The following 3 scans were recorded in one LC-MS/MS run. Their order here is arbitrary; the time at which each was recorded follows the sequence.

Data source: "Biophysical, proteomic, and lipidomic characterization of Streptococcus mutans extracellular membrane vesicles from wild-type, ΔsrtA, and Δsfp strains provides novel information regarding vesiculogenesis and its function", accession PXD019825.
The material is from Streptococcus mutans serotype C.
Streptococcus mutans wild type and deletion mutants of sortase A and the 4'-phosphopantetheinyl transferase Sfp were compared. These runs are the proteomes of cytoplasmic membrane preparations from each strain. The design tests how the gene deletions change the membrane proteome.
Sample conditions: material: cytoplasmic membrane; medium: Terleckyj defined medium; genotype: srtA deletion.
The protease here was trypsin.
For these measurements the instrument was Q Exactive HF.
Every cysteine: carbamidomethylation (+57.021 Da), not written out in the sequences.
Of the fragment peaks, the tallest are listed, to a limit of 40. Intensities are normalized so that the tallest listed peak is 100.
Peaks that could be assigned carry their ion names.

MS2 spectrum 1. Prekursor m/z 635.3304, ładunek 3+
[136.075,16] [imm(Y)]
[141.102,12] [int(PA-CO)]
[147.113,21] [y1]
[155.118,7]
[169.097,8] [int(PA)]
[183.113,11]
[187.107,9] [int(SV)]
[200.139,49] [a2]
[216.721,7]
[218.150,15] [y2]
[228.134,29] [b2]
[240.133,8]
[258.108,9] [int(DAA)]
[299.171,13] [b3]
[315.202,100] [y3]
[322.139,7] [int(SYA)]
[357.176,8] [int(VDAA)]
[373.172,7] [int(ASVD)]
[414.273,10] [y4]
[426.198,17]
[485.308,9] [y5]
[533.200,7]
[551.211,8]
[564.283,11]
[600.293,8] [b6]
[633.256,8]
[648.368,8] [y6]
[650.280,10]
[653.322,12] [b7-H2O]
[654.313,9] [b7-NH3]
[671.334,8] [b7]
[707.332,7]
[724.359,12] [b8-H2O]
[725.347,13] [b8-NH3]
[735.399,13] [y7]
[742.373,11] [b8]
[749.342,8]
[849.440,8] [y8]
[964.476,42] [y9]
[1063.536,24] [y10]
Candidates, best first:
#1 NLASVDAAVVN[Deamidated]NSYAVPAK | 0.90
#2 NLASVDAAVVNN[Deamidated]SYAVPAK | 0.10
Elution time: 68.7 minutes

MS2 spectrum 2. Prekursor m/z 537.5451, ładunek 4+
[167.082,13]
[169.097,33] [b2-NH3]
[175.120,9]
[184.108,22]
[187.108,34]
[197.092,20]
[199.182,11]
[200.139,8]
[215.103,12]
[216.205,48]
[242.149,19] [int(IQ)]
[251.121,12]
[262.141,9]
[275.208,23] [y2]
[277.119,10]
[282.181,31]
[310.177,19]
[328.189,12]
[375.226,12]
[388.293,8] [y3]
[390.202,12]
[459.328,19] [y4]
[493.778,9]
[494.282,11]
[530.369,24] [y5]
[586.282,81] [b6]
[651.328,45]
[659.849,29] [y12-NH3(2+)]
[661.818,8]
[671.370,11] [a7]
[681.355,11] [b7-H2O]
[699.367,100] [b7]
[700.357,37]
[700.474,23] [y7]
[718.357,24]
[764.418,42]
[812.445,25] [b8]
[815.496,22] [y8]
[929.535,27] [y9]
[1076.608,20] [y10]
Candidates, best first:
#1 KGSSPELIQMFNN[Deamidated]GLAALKK | 0.98
Elution time: 96.7 minutes

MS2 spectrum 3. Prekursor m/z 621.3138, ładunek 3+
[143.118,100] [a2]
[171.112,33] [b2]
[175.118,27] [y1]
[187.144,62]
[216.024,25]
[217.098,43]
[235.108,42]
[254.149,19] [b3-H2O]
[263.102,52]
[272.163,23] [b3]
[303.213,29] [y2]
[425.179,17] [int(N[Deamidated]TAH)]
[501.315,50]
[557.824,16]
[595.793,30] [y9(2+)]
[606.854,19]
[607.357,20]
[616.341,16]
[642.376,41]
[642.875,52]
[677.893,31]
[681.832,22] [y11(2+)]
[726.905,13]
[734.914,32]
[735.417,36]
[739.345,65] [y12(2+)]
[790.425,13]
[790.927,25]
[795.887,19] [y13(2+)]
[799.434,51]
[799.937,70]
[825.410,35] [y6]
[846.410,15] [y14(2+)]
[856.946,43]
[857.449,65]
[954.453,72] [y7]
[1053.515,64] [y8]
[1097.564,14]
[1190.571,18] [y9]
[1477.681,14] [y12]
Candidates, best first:
#1 GITIN[Deamidated]TAHVEYETEKR | 0.99
Elution time: 43.2 minutes